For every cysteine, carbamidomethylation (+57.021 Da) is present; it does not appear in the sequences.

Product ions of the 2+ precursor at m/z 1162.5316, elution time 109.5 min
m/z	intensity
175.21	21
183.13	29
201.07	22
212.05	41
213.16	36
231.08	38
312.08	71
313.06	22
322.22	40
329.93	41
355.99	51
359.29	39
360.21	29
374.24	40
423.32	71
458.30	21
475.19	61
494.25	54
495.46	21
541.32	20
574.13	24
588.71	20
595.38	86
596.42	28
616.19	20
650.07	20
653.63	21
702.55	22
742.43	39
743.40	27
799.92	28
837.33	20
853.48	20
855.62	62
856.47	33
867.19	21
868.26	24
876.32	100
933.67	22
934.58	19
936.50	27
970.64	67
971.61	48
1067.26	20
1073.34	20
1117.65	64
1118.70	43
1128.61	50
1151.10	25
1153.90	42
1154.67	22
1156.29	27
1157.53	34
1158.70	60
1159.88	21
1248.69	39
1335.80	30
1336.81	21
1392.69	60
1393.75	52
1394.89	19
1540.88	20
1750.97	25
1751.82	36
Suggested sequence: VTEEDPNFGSMFDLFTATFR
Assignment confidence: firm
PTMs: none
Error: +0.8 ppm
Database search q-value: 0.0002
Species: Methylorubrum extorquens
Peak labels:
mz,ion
876.32,y15^2+
595.38,y5
423.32,y3
970.64,y8
1117.65,y9
855.62,y7
1392.69,y12
494.25,y4
1393.75,y12 M+1
971.61,y8 M+1
1118.70,y9 M+1
1153.90,prec-18^2+
322.22,y2
1248.69,y10
742.43,y6
856.47,y7 M+1
1335.80,y11
183.13,b2-18
596.42,y5 M+1
1750.97,y15
201.07,b2
933.67,y16^2+
1336.81,y11 M+1
867.19,y15-18^2+
175.21,y1

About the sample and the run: The sample under study is from Methylorubrum extorquens PA1. Sample details: strain: PA1; material: bacterial cells. The proteins underwent trypsin digestion. Acquisition: HCD on Orbitrap Fusion. Low-resolution MS/MS; allow 0.5 m/z on fragment masses.